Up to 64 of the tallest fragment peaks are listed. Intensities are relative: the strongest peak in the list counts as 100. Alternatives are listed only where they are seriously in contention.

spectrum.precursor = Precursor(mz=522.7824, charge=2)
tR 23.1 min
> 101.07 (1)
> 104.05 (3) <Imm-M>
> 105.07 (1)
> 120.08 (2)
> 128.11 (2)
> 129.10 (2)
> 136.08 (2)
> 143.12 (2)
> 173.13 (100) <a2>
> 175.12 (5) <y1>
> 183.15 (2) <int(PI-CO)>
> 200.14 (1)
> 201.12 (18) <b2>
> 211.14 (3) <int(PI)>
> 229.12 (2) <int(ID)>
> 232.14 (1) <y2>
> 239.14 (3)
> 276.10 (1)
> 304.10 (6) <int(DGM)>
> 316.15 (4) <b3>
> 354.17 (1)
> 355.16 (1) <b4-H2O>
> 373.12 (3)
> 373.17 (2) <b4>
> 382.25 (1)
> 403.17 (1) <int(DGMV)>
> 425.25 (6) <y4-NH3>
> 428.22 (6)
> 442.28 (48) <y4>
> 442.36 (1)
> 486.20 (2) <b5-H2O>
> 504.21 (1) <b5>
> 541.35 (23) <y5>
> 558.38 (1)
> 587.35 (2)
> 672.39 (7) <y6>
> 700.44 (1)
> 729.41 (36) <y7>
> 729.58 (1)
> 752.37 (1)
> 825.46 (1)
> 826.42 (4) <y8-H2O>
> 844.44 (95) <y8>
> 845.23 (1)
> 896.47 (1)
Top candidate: SIDGMVPIGR, 0.99
Mods: none
Precursor mass error: +6.6 ppm
Explained intensity: 90%
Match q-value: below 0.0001
Observed mass: 1043.550 Da
Residues whose order the peaks leave open: S1-I2, P7-I8

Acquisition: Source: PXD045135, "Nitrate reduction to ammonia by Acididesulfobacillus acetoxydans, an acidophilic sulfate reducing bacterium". organism=Acididesulfobacillus acetoxydans. The sample: strain: DSM 29876; material: cells; medium: anoxic basal medium with glycerol and yeast extract; time: mid-exponential phase; treatment: nitrate as electron acceptor (20 mM nitrate). Enzyme: trypsin. Spectra from Orbitrap Exploris 480, fragmentation method HCD.